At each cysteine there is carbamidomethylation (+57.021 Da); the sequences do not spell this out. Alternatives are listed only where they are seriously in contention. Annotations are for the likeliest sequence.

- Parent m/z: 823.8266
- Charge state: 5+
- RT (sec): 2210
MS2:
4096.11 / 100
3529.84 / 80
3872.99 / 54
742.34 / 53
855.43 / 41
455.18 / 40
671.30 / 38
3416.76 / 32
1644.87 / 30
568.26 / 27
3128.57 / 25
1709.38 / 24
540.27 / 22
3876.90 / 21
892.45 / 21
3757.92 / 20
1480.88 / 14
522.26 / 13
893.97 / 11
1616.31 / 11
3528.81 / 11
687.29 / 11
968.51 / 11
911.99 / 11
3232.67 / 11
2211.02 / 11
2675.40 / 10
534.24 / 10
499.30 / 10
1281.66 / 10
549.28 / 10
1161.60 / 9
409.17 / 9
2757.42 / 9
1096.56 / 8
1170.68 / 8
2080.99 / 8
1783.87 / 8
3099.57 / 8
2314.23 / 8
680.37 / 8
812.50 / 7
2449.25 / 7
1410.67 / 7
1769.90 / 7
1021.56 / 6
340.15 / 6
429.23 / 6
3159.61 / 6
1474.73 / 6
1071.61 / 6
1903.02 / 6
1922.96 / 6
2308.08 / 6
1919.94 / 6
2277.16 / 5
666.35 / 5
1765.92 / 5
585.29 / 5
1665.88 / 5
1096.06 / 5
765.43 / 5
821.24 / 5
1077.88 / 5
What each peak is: y4 = 534.24, y5 +H = 671.30, y6 +A = 742.34, y7 +I = 855.43, y8 +L = 968.51, y9++ +E = 549.28, y12 +AQN = 1410.67, y15 +PYL = 1783.87, y15++ = 892.45, y17 +CH = 2080.99, y27 = 3159.61, y30 +SVA = 3416.76, y31 +L = 3529.84, y33 +DI = 3757.92, y34 +D = 3872.99, b5 = 585.29, y9-H2O++ = 540.27, b3-NH3 = 340.15, b4-NH3 = 455.18, b5-NH3 = 568.26, b6-H2O = 680.37, b21-NH3 = 2314.23, b25-H2O = 2757.42, b28-H2O = 3128.57
Possible identities:
* QIDDILSVASVRPAVLQVECHPYLAQNELIAHCQAR via the M+1 peak (long shot)
* QIDDILSVASVRPAVLQ[Deamidated]VECHPYLAQNELIAHCQAR (long shot)
Measured neutral mass: 4114.097 Da (M+1 peak)

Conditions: The sample was prepared from Homo sapiens. Proteolysis: trypsin. Instrument | maXis.